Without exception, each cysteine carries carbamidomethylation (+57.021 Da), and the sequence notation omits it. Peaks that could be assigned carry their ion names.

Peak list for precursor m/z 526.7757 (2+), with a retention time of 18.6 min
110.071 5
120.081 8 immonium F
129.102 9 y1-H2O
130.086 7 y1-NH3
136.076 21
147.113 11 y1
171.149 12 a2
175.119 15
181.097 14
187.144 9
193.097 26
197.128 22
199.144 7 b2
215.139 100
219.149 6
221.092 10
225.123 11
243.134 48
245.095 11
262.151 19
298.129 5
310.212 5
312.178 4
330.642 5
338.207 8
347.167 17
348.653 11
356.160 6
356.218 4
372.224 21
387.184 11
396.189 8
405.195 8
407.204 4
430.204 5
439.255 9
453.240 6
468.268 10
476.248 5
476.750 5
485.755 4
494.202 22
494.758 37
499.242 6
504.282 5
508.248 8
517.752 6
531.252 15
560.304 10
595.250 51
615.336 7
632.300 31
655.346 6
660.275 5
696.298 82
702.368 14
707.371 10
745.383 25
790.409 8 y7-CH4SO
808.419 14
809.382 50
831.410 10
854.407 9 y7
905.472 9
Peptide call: VVEQGM[Oxidation]FVK
Confidence: probable, 90%
Molecular formula: C47H77N11O14S
Precursor mass error: -0.4 ppm
Explained intensity: 7%
Cleavages seen: 2 of 8
From protein: Ubiquitin carboxyl-terminal hydrolase 15 (USP15, Q9Y4E8)
Location: 117-125
Organism: Homo sapiens
Observed mass: 1051.537 Da
Probable second peptide in the scan: ELLTTM[Oxidation]GDR, 2+, precursor 526.26. Ions: 175.12 [y1], 243.13 [b2], 347.17 [y3], 356.22 [b3], 494.20 [y4], 595.25 [y5], 696.30 [y6], 809.38 [y7]

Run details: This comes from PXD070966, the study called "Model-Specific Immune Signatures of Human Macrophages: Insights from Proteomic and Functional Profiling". The biological source of the sample is Homo sapiens. The study compares the proteomes of primary human blood monocyte-derived macrophages with the macrophage-like cell line models THP-1 and BLaER1. Cells were left untreated or stimulated with IFN-gamma or IL-4 for 6, 24 or 48 hours and analysed by label-free proteomics alongside metabolic assays. These runs are primary macrophages from one donor, IFN-gamma-stimulated or untreated at 48 hours. Experimental condition: material: PBMC-derived macrophages; treatment: IFN-gamma; dose: 10 ng/mL; time: 48 h; medium: RPMI-1640 with 5% human serum and M-CSF. Proteins were digested with trypsin. Instrument: Orbitrap Exploris 480; fragmentation: HCD.